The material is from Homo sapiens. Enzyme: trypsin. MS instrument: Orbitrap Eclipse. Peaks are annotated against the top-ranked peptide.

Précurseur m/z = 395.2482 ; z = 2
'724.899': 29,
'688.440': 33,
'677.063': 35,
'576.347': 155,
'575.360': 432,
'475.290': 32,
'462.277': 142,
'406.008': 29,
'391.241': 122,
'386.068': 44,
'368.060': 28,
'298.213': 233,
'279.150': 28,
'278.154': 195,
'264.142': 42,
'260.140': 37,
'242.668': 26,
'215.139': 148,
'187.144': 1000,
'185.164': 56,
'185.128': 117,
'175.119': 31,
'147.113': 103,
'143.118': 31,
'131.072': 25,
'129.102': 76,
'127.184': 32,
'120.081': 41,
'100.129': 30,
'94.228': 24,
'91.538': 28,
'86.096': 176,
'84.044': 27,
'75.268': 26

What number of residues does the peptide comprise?
Residues: 7.

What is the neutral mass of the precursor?
First m/z − 1.00728, then × 2: 788.482 Da.

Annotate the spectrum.
147.113 (y1 +K), 278.154 (y2 +M), 391.241 (y3 +L), 462.277 (y4 +A), 575.360 (y5 +L), 688.440 (y6 +I), 215.139 (b2 +TI), 129.102 (y1-H2O), 187.144 (a2), 185.128 (int. LA), 298.213 (int. ILA), 86.096 (imm(L/I))

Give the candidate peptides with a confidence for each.
TILALMK
Posterior probability: 99%
Other possibilities: none close